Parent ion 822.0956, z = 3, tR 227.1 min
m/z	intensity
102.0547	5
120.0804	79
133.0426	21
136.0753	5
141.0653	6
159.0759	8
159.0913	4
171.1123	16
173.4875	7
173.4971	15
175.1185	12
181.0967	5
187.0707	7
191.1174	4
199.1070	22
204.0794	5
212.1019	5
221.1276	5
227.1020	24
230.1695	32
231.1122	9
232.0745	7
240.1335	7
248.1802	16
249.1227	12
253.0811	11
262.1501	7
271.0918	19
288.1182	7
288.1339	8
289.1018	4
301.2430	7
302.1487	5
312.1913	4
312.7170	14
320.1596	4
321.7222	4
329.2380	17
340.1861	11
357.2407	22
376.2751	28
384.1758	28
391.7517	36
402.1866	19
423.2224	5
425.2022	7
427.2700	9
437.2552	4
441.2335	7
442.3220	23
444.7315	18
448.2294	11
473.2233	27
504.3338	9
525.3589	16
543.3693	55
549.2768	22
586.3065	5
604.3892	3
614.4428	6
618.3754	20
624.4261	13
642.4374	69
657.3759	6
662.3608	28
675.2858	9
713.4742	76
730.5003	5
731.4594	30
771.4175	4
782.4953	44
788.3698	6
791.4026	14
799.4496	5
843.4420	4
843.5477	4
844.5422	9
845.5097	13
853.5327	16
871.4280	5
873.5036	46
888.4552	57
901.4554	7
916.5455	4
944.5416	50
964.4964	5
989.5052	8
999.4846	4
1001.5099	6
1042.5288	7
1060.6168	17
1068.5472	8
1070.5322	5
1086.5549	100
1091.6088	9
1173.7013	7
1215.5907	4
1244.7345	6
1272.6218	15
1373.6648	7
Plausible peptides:
- (+229.16)-VLTVAC(+57.02)AFTGEPTPEITWSR [firm]
Modified residues: a TMT 6/10/11-plex tag on the N-terminus and carbamidomethylation on C6
Molecular formula: C108[13C]4H175N26[15N]O33S
Precursor mass error: -0.9 ppm
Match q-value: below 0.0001
What each peak is: 1086.5549 [y9] | 120.0804 [F immonium] | 713.4742 [b5] | 642.4374 [b4] | 888.4552 [y7] | 543.3693 [b3] | 944.5416 [b7] | 873.5036 [b6] | 230.1695 [intact tag] | 662.3608 [y5] | 227.1020 [int(EP)] | 442.3220 [b2] | 199.1070 [int(PT)] | 549.2768 [y4] | 133.0426 [C(cam) immonium] | 444.7315 [y7^2] | 329.2380 [b1] | 525.3589 [b3-18] | 171.1123 [int(VA)] | 1272.6218 [y11] | 791.4026 [y6] | 845.5097 [a6] | 624.4261 [b4-18] | 249.1227 [int(FT)] | 175.1185 [y1] | 448.2294 [y3] | 340.1861 [int(PEI)] | 231.1122 [int(FT-18)] | 1091.6088 [b8] | 159.0759 [int(TG)] | 989.5052 [y8] | 288.1339 [int(TW)] | 1068.5472 [y9-18] | 1373.6648 [y12] | 288.1182 [int(TGE)] | 262.1501 [y2] | 187.0707 [int(GE)] | 301.2430 [a1] | 232.0745 [int(AC(+57.02))] | 441.2335 [int(TPEI)] | 425.2022 [int(EPTP)] | 141.0653 [int(TG-18)] | 614.4428 [a4] | 102.0547 [E immonium] | 221.1276 [int(FT-28)] | 181.0967 [int(PT-18)] | 302.1487 [int(AFT-18)] | 871.4280 [y7-17] | 204.0794 [int(AC(+57.02)-28)] | 916.5455 [a7] | 1215.5907 [y10] | 320.1596 [int(AFT)] | 159.0913 [W immonium]

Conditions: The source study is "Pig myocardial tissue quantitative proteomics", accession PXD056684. The sample analysed here came from Sus scrofa domesticus. Sample details: strain: Large White; material: myocardial tissue. Cleavage enzyme: trypsin. MS2 spectra: HCD, acquired on Orbitrap Fusion.